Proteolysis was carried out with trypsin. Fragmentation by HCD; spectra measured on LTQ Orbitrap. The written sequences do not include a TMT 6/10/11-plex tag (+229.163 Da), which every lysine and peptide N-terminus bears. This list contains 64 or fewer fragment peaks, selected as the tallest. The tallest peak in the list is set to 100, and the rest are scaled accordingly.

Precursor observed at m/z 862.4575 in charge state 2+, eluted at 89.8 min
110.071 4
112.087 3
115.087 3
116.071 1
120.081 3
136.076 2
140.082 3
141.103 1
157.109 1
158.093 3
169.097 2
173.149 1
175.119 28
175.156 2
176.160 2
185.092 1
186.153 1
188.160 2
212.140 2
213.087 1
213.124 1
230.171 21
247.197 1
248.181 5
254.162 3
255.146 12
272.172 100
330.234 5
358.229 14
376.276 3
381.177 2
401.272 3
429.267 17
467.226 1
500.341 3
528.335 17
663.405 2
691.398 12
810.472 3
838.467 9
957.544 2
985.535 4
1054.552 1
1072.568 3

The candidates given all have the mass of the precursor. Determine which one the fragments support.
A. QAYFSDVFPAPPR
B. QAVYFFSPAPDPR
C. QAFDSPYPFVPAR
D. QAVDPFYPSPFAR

The answer is QAVYFFSPAPDPR, option B. Matched b and y ions: 4 for A, 9 for B, 3 for C and 4 for D.

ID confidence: 0.99
Annotated peaks: 175.119 = y1 | 272.172 = y2 | 358.229 = b1 | 429.267 = b2 | 528.335 = b3 | 691.398 = b4 | 838.467 = b5 | 985.535 = b6 | 1072.568 = b7 | 157.109 = y1-H2O | 158.093 = y1-NH3 | 254.162 = y2-H2O | 255.146 = y2-NH3 | 467.226 = y4-NH3 | 1054.552 = b7-H2O | 330.234 = a1 | 401.272 = a2 | 500.341 = a3 | 663.405 = a4 | 810.472 = a5 | 957.544 = a6 | 141.103 = PA-CO internal | 169.097 = PA internal | 185.092 = SP internal | 213.087 = PD internal | 381.177 = PAPD internal | 112.087 = immonium R-NH3 | 120.081 = immonium F | 136.076 = immonium Y | 230.171 = whole tag